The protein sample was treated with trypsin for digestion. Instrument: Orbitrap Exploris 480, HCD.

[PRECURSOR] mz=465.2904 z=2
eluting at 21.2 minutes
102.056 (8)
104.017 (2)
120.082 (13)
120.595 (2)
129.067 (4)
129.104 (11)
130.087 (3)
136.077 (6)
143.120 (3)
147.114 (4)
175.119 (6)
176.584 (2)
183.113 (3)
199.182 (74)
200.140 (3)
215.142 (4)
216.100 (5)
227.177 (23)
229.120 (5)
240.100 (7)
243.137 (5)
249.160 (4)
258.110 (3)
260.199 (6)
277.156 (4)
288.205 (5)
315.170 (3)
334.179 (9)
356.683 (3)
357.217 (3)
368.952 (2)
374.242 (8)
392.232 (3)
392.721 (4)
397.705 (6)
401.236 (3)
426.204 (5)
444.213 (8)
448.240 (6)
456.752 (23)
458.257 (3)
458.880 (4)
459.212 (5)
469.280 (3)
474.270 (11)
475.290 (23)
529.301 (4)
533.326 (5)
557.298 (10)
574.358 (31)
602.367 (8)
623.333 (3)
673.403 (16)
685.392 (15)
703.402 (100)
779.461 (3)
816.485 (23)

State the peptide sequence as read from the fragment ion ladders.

Precursor record: m/z 465.2904 | charge 2+ | neutral mass 928.566 Da.

Series: y; read from: C-terminus; start: water plus a proton (19.018):
y1 147.114: +128.096 = K
y2 260.199: +113.085 = L/I
y3 374.242: +114.043 = N
y4 475.290: +101.048 = T
y5 574.358: +99.068 = V
y6 703.402: +129.044 = E
y7 816.485: +113.083 = L/I
Remainder from the last y ion to MH+: 113.09 = L/I

So the match is LLEVTNIK, and its mass works out to 928.559 Da. These steps cannot tell L from I.

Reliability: very strong, 99%
Labelled peaks:
703.402  y6
199.182  a2
574.358  y5
475.290  y4
227.177  b2
816.485  y7
685.392  y6-H2O
129.104  y1-H2O
102.056  immonium E
444.213  EVTN internal
374.242  y3
260.199  y2
243.137  LE internal
216.100  TN internal
229.120  EV internal
147.114  y1
215.142  LE-CO internal
315.170  VTN internal
130.087  y1-NH3
357.217  y3-NH3